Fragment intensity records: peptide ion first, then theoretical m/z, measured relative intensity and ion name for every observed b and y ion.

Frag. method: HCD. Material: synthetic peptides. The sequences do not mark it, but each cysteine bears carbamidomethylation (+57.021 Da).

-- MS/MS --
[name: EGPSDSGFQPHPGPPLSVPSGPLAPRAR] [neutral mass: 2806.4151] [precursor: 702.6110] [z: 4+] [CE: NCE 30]
m/z	相対強度	帰属
175.119	29	y1
187.071	21	b2
246.156	6	y2
250.159	11	y4^2
284.124	6	b3
341.202	16	y10^3
371.156	9	b4
390.746	23	y7^2
419.256	20	y8^2
462.772	7	y9^2
473.281	14	y14^3
486.183	10	b5
499.310	25	y4
505.632	164	y15^3
511.299	255	y10^2
556.990	98	y17^3
560.833	28	y11^2
570.347	11	y5
573.215	7	b6
602.676	40	y18^3
604.349	52	y12^2
630.237	4	b7
635.027	125	y19^3
660.891	26	y13^2
677.713	18	y20^3
709.417	132	y14^2
726.736	41	y21^3
745.743	183	y22^3
757.944	142	y15^2
774.754	295	y23^3
780.484	12	y7
786.454	131	y16^2
813.096	201	y24^3
834.981	999	y17^2
842.107	195	y25^3
874.458	25	y26^3
893.465	5	y27^3
903.510	57	y18^2
924.537	12	y9
952.037	230	y19^2
1016.066	8	y20^2
1021.590	70	y10
1118.111	5	y22^2
1139.475	9	b11

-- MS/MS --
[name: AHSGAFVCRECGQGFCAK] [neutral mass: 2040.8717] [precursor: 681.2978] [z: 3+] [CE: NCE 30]
m/z	相対強度	帰属
147.113	64	y1
209.103	459	b2
218.150	63	y2
296.135	82	b3
353.157	9	b4
378.181	74	y3
424.194	8	b5
525.249	10	y4
571.262	29	b6
582.270	50	y5
686.781	22	y11^2
730.812	13	b13^2
736.316	49	y12^2
759.322	27	b14^2
767.350	25	y7
809.850	102	y13^2
832.856	21	b15^2
845.368	52	y14^2
873.879	306	y15^2
912.872	13	b16^2
917.395	999	y16^2
927.381	13	y8
1056.424	14	y9

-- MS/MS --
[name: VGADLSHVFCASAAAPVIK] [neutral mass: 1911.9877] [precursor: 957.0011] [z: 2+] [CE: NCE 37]
m/z	相対強度	帰属
147.113	410	y1
157.097	79	b2
228.134	41	b3
260.197	679	y2
343.161	190	b4
359.265	66	y3
456.245	66	b5
456.318	999	y4
527.355	188	y5
543.755	53	b10^2
579.274	63	b11^2
598.392	87	y6
622.790	78	b12^2
658.309	28	b13^2
669.429	31	y7
680.336	562	b7
756.461	49	y8
779.405	390	b8
926.473	223	b9
987.529	73	y10
1086.504	113	b10
1134.598	151	y11
1157.541	126	b11
1233.666	76	y12
1244.573	71	b12
1315.610	80	b13
1370.725	28	y13
1386.647	133	b14
1457.684	180	b15

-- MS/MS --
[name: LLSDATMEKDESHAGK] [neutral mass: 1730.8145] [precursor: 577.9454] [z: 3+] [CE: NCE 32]
m/z	相対強度	帰属
147.113	29	y1
204.134	65	y2
227.175	145	b2
275.171	88	y3
314.207	8	b3
412.230	21	y4
436.217	10	y8^2
499.262	42	y5
500.271	6	b5
500.738	7	y9^2
566.259	42	y10^2
616.782	96	y11^2
617.287	23	b11^2
628.305	45	y6
652.301	157	y12^2
709.814	92	y13^2
729.332	8	b13^2
743.332	69	y7
753.330	999	y14^2
809.872	218	y15^2
871.427	79	y8
1000.469	64	y9
1131.510	56	y10
1232.558	26	y11
1233.567	12	b11

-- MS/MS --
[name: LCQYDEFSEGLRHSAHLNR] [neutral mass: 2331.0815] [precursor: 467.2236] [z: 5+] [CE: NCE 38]
m/z	相対強度	帰属
175.119	471	y1
270.156	433	y4^2
274.122	644	b2
289.162	254	y2
305.675	49	y5^2
349.191	104	y6^2
387.551	182	y10^3
402.181	421	b3
402.246	621	y3
417.720	117	y7^2
430.566	89	y11^3
459.576	413	y12^3
495.771	96	y8^2
508.599	66	y13^3
539.305	432	y4
552.313	96	y9^2
565.244	113	b4
580.823	999	y10^2
610.342	219	y5
645.345	493	y11^2
688.861	909	y12^2
697.374	230	y6
762.395	102	y13^2
834.433	157	y7

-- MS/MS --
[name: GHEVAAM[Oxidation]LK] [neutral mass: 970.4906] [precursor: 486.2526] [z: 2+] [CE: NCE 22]
m/z	相対強度	帰属
147.113	110	y1
195.088	981	b2
260.197	99	y2
324.130	519	b3
356.658	66	b7^2
407.232	51	y3
423.199	191	b4
457.742	166	y8^2
478.269	115	y4
494.236	103	b5
549.307	265	y5
565.273	62	b6
648.375	482	y6
712.308	148	b7
777.417	999	y7
825.392	142	b8

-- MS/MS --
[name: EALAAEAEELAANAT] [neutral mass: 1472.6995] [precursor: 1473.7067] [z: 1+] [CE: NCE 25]
m/z	相対強度	帰属
201.087	5	b2
314.171	9	b3
385.208	24	b4
447.220	9	y5
456.245	49	b5
560.304	33	y6
585.288	133	b6
656.325	169	b7
689.346	45	y7
785.368	346	b8
818.389	41	y8
889.426	42	y9
914.410	732	b9
1018.469	22	y10
1027.494	857	b10
1089.506	24	y11
1098.531	977	b11
1160.543	17	y12
1169.568	654	b12
1273.627	11	y13
1283.611	283	b13
1354.649	999	b14